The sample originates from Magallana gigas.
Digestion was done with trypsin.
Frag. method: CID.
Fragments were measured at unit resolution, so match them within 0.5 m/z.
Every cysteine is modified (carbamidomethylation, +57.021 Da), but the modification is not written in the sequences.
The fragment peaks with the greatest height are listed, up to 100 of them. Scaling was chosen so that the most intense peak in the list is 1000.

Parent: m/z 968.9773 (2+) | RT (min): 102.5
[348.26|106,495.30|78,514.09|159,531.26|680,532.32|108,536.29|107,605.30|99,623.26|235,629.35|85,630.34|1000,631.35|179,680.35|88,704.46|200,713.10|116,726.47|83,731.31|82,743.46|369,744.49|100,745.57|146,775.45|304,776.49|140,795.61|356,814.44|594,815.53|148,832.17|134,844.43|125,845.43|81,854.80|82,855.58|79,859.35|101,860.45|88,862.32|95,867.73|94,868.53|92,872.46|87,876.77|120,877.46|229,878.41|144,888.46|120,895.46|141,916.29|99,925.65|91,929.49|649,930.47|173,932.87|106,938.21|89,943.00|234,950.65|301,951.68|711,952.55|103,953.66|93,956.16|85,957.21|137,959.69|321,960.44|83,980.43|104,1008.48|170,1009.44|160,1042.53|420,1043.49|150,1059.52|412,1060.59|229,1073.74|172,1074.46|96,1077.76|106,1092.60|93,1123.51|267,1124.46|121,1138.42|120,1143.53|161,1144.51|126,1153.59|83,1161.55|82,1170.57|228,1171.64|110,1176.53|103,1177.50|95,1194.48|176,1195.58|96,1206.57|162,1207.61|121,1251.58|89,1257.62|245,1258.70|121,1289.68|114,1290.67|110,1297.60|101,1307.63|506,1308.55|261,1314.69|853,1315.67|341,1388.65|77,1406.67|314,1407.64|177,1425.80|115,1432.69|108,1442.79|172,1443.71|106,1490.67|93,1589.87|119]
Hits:
1) SPYFQGSQLDAIVNQNR (99%)
Bond coverage: 12 of 16
Residues whose order the peaks leave open: P2-Y3, N14-R17
Ions assigned:
m/z 348.26: b3
m/z 495.30: b4
m/z 531.26: y4
m/z 532.32: y4 13C
m/z 605.30: b5-H2O
m/z 623.26: b5
m/z 629.35: y11++
m/z 630.34: y5
m/z 631.35: y5 13C
m/z 680.35: b6
m/z 743.46: y6
m/z 744.49: y6 13C
m/z 795.61: y14++
m/z 814.44: y7
m/z 815.53: y7 13C
m/z 895.46: b8
m/z 925.65: y16++
m/z 929.49: y8
m/z 930.47: y8 13C
m/z 959.69: precursor-H2O++
m/z 1008.48: b9
m/z 1042.53: y9
m/z 1043.49: y9 13C
m/z 1123.51: b10
m/z 1124.46: b10 13C
m/z 1153.59: y10-NH3
m/z 1170.57: y10
m/z 1171.64: y10 13C
m/z 1176.53: b11-H2O
m/z 1194.48: b11
m/z 1195.58: b11 13C
m/z 1257.62: y11
m/z 1258.70: y11 13C
m/z 1289.68: b12-H2O
m/z 1290.67: b12-H2O 13C
m/z 1297.60: y12-NH3
m/z 1307.63: b12
m/z 1308.55: b12 13C
m/z 1314.69: y12
m/z 1315.67: y12 13C
m/z 1388.65: b13-H2O
m/z 1406.67: b13
m/z 1407.64: b13 13C
m/z 1442.79: y13
m/z 1443.71: y13 13C
m/z 1589.87: y14